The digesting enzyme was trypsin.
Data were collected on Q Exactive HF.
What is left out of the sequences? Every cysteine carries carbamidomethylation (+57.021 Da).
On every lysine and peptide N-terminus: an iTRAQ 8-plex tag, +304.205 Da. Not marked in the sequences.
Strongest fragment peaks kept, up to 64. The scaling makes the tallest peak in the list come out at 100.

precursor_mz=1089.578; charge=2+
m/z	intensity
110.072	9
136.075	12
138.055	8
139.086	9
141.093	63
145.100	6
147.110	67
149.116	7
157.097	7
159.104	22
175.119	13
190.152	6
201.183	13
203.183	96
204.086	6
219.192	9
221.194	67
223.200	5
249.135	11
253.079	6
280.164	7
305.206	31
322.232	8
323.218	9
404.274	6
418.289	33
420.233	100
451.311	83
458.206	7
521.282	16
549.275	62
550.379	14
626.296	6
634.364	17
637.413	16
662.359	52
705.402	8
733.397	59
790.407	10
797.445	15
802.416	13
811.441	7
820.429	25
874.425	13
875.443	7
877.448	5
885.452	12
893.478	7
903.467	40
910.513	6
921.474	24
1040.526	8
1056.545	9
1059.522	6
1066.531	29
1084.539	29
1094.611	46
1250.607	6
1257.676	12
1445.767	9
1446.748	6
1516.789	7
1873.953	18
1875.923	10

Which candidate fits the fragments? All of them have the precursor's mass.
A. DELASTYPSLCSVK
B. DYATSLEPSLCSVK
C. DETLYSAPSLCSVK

Option A. Match counts for b and y ions: 15 for A, 7 for B and 8 for C.

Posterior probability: 99%
Peak labels: 136.08 imm(Y), 420.23 b1, 451.31 y1, 458.21 int PSLC, 521.28 a2, 549.28 b2, 550.38 y2, 634.36 a3, 637.41 y3, 662.36 b3, 705.40 a4, 733.40 b4, 797.45 y4, 802.42 b5-H2O, 820.43 b5, 893.48 a6, 903.47 b6-H2O, 910.51 y5, 921.47 b6, 1056.55 a7, 1066.53 b7-H2O, 1084.54 b7, 1094.61 y7, 1250.61 b9-H2O, 1257.68 y8, 1445.77 y10, 1516.79 y11